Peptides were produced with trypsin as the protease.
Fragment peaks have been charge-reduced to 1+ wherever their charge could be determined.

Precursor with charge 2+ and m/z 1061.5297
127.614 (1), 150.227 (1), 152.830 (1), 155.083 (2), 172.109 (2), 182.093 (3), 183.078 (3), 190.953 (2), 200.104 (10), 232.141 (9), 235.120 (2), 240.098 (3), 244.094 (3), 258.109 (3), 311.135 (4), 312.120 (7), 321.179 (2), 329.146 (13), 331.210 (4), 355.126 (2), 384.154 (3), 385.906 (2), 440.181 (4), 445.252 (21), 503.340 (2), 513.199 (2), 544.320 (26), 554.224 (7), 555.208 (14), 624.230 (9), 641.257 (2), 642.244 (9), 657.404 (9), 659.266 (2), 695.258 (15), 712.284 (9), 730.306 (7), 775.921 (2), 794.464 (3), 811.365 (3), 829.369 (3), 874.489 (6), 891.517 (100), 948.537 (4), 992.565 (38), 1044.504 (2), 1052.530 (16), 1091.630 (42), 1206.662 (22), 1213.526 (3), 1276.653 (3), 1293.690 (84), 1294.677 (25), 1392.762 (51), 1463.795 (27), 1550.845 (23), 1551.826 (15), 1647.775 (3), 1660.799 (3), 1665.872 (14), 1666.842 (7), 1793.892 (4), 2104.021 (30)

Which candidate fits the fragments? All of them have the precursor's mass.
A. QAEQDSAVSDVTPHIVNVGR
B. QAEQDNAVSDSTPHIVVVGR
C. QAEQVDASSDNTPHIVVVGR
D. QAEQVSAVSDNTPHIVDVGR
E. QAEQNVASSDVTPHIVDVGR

A. Per candidate, the matched b and y ions number 21 for A, 8 for B, 10 for C, 6 for D and 8 for E.

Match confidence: firm
Identified fragments: 172.109 = a2+ | 182.093 = b2-H2O+ | 183.078 = b2-NH3+ | 200.104 = b2+ | 232.141 = y2+ | 235.120 = internal PH | 240.098 = internal EQ-H2O | 244.094 = internal QD | 258.109 = internal EQ | 311.135 = b3-H2O+ | 312.120 = b3-NH3+ | 329.146 = b3+ | 331.210 = y3+ | 440.181 = b4-NH3+ | 445.252 = y4+ | 544.320 = y5+ | 554.224 = b5-H2O+ | 555.208 = b5-NH3+ | 641.257 = b6-H2O+ | 642.244 = b6-NH3+ | 657.404 = y6+ | 659.266 = b6+ | 712.284 = b7-H2O+ | 730.306 = b7+ | 775.921 = y15++ | 794.464 = y7+ | 811.365 = b8-H2O+ | 829.369 = b8+ | 874.489 = y8-NH3+ | 891.517 = y8+ | 992.565 = y9+ | 1052.530 = precursor-H2O++ | 1091.630 = y10+ | 1206.662 = y11+ | 1213.526 = b12-H2O+ | 1276.653 = y12-NH3+ | 1293.690 = y12+ | 1392.762 = y13+ | 1463.795 = y14+ | 1550.845 = y15+ | 1660.799 = b16-NH3+ | 1665.872 = y16+